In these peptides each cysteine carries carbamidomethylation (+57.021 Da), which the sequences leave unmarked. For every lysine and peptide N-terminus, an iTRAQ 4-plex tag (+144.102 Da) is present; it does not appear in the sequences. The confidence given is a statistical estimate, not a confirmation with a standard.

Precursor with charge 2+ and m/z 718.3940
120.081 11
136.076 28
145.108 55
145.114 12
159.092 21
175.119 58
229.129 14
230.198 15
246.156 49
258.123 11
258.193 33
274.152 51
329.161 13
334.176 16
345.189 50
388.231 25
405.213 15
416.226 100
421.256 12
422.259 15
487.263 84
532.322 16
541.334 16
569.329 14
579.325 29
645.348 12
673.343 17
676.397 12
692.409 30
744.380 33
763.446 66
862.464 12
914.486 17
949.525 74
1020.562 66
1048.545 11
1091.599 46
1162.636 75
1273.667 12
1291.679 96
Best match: EAAAWALGYIAR (high, 99%)
Modifications: only the fixed ones
Theoretical neutral mass: 1434.7741 Da
Error: -0.5 ppm
Explained intensity: 79%
Backbone bonds with an ion: 10 of 11
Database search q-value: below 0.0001
Taxon: Mus musculus
Fragment assignments: imm(Y) = 136.076; cleaved tag = 145.108; imm(W) = 159.092; y1 = 175.119; y2-NH3 = 229.129; y2 = 246.156; int(AW) = 258.123; b1 = 274.152; int(AAW) = 329.161; int(LGY) = 334.176; b2 = 345.189; a3 = 388.231; int(ALGY) = 405.213; b3 = 416.226; b4 = 487.263; y5 = 579.325; a5 = 645.348; b5 = 673.343; y6 = 692.409; b6 = 744.380; y7 = 763.446; b8 = 914.486; y8 = 949.525; y9 = 1020.562; y10 = 1091.599; y11 = 1162.636

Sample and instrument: The sample was prepared from Mus musculus. Sample details: material: sperm; itraq mix: Cmtm4 knockout and wild type. Proteolysis: trypsin. Spectra were acquired on Q Exactive.